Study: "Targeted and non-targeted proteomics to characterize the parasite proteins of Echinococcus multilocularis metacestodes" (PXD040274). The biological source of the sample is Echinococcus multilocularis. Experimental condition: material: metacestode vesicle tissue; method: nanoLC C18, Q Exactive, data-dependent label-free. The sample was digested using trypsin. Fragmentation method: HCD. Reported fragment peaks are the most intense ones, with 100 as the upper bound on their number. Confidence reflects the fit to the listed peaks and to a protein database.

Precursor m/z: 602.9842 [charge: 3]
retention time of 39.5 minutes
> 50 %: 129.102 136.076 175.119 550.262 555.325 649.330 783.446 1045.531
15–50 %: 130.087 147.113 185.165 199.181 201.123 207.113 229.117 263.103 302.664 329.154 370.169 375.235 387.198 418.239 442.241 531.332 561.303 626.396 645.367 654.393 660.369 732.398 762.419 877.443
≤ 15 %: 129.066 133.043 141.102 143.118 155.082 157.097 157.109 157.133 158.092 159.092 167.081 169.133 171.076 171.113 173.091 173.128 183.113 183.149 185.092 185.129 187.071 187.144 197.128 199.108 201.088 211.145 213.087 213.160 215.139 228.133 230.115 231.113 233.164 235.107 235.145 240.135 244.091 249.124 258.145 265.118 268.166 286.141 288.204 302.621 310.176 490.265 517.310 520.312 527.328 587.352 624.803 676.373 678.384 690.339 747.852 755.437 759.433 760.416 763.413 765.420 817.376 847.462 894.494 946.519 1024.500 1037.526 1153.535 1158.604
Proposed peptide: RGDIIVEFDIVYPDR
Estimated confidence: near certain, 99%
Lower-ranked matches: -
Elemental formula: C82H127N21O25
Matched intensity: 49%
Cleavages seen: 11 of 14
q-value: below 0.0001
Protein's organism: Echinococcus multilocularis
Observed mass: 1805.931 Da
Order not fixed by the main ion series: R1-D3, P13-D14
Fragment annotation: [(175.12, "y1 +R"), (387.20, "y3 +PD"), (550.26, "y4 +Y"), (649.33, "y5 +V"), (762.42, "y6 +I"), (877.44, "y7 +D"), (1024.50, "y8 +F"), (329.15, "b3 +RGD"), (442.24, "b4 +I"), (555.33, "b5 +I"), (654.39, "b6 +V"), (1045.53, "b9 +EFD"), (157.11, "y1-H2O"), (158.09, "y1-NH3"), (370.17, "y3-NH3"), (765.42, "b7-H2O"), (527.33, "a5"), (626.40, "a6"), (185.09, "internal PD-CO"), (185.17, "internal IV-CO"), (201.12, "internal DI-CO"), (213.09, "internal PD"), (213.16, "internal IV"), (229.12, "internal DI"), (235.11, "internal FD-CO"), (263.10, "internal FD"), (286.14, "internal GDI"), (136.08, "immonium Y")]